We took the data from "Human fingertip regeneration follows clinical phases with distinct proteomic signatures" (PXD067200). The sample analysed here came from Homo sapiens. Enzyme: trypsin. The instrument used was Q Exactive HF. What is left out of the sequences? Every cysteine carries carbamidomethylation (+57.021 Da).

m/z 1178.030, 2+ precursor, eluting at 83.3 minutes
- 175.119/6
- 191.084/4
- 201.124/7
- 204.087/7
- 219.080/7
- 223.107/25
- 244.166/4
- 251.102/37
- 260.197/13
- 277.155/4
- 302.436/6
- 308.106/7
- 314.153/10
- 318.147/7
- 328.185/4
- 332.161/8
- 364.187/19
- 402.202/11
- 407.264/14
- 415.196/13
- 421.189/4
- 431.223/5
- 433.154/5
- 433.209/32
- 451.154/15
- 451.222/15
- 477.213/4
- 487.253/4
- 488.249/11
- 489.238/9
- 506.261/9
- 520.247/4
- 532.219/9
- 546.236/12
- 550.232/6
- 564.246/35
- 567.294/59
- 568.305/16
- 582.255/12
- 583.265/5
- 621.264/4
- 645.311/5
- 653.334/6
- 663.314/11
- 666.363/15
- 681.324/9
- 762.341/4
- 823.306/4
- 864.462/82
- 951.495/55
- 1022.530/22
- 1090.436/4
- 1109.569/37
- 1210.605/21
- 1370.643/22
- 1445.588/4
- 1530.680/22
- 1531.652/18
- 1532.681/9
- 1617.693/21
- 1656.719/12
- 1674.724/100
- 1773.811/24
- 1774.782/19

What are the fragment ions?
{"y2": 260.197, "y3": 407.264, "y4": 567.294, "y5": 666.363, "y7": 864.462, "y8": 951.495, "y9": 1022.530, "y10": 1109.569, "y11": 1210.605, "y12": 1370.643, "y13": 1530.680, "y14": 1617.693, "y15": 1674.724, "y16": 1773.811, "b2": 251.102, "b3": 364.187, "b4": 451.222, "b5": 582.255, "b6": 681.324, "y15-H2O": 1656.719, "b4-H2O": 433.209, "b5-H2O": 564.246, "b6-H2O": 663.314, "a2": 223.107, "a6": 653.334, "int SM-CO": 191.084, "int LS": 201.124, "int SM": 219.080, "int YL": 277.155, "int CF": 308.106, "int LSM-H2O": 314.153, "int SMV": 318.147, "int LSM": 332.161, "int CFL": 421.189}

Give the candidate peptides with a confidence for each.
SYLSMVGSCCTSASPTVCFLK
Chance of being right: 99%

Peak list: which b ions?
b2, b3, b4, b5 and b6.

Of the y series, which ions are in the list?
y2, y3, y4, y5, y7, y8, y9, y10, y11, y12, y13, y14, y15 and y16.

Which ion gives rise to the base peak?
The ion y15 accounts for m/z 1674.724: the last 15 residues (GSCCTSASPTVCFLK), charge 1+.

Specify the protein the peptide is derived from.
Vitamin D-binding protein (GC, P02774), residues 181 to 201.